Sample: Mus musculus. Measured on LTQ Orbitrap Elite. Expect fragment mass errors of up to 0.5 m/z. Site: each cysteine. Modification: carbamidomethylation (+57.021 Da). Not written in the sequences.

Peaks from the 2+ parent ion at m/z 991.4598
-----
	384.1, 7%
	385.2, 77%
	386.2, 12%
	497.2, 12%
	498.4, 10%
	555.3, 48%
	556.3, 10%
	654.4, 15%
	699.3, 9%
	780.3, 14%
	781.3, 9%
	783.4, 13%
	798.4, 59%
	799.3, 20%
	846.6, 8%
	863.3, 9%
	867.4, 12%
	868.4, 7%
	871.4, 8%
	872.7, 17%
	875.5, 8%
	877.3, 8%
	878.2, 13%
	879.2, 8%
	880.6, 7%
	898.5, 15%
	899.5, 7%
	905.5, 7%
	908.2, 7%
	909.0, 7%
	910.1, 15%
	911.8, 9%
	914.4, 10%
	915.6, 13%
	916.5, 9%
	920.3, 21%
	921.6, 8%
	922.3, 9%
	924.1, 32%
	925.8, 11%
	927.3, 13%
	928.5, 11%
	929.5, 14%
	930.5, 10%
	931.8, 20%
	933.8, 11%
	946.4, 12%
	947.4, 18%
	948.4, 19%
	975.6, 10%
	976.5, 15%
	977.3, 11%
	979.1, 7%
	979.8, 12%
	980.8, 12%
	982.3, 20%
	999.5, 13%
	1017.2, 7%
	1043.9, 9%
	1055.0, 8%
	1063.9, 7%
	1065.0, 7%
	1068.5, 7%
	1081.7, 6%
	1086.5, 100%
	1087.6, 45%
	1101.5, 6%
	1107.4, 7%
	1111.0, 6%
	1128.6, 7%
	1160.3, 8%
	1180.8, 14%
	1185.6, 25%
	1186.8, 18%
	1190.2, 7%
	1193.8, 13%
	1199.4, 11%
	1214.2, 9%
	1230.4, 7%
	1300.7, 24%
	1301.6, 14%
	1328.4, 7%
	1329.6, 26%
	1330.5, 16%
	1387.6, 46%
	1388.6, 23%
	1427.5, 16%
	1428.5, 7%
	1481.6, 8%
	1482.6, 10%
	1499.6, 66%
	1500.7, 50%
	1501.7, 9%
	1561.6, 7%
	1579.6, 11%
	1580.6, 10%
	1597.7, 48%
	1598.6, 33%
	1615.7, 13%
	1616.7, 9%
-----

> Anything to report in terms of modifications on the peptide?
The answer is yes: phosphorylation on S1.

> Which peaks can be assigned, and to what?
* 385.2 = y3 +PLR
* 555.3 = y5 +GI
* 654.4 = y6 +V
* 783.4 = y7 +E
* 898.5 = y8 +D
* 999.5 = y9 +T
* 1086.5 = y10 +S
* 1185.6 = y11 +V
* 1300.7 = y12 +D
* 1387.6 = y13 +S
* 1615.7 = y15 +DL
* 872.7 = y16^2 +Q
* 908.2 = y17^2 +A
* 1199.4 = b11
* 1328.4 = b12 +E
* 1427.5 = b13 +V
* 1597.7 = b15 +GI
* 1068.5 = y10-18
* 384.1 = b4-98
* 497.2 = b5-98
* 699.3 = b7-98
* 798.4 = b8-98
* 878.2 = b8-18
* 1101.5 = b11-98
* 1230.4 = b12-98
* 1329.6 = b13-98
* 1499.6 = b15-98
* 1579.6 = b15-18
* 982.3 = parent-18^2
* 386.2 = y3 13C
* 556.3 = y5 13C
* 799.3 = b8-98 13C
* 899.5 = y8 13C
* 1087.6 = y10 13C
* 1186.8 = y11 13C
* 1301.6 = y12 13C
* 1330.5 = b13-98 13C
* 1388.6 = y13 13C
* 1428.5 = b13 13C
* 1598.6 = b15 13C
* 1616.7 = y15 13C

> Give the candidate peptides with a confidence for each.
{"S[Phospho]AQDLSDVSTDEVGIPLR": "98%"}